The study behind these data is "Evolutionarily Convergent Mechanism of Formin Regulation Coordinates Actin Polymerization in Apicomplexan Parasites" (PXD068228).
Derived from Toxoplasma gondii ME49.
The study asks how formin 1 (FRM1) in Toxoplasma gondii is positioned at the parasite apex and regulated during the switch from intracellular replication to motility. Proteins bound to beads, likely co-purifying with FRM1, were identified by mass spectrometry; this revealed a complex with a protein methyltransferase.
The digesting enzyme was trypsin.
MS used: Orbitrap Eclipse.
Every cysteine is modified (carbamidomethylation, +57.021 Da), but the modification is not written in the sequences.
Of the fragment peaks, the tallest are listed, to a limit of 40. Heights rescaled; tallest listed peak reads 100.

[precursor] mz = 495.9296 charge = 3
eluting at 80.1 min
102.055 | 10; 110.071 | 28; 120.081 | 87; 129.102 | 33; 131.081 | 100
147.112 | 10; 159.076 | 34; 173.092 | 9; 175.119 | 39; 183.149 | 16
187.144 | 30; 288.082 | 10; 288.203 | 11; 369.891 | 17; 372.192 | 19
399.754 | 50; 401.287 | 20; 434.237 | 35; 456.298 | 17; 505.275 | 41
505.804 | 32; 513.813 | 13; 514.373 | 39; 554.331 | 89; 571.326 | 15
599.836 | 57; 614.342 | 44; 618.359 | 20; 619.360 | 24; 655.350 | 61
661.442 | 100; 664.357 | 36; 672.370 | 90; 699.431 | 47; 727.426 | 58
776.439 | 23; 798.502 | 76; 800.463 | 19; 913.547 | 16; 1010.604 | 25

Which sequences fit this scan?
SAEGDDLHFLLIR, probability 0.99

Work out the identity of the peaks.
a2+ = 131.081, y5+ = 661.442, immonium F = 120.081, y6+ = 798.502, y11-H2O++ = 655.350, y10++ = 599.836, y6++ = 399.754, y1+ = 175.119, y4+ = 514.373, y11++ = 664.357, b2+ = 159.076, immonium H = 110.071, y3+ = 401.287, y7++ = 456.298, y9++ = 571.326, y8++ = 513.813, y2+ = 288.203, immonium E = 102.055, internal GDD = 288.082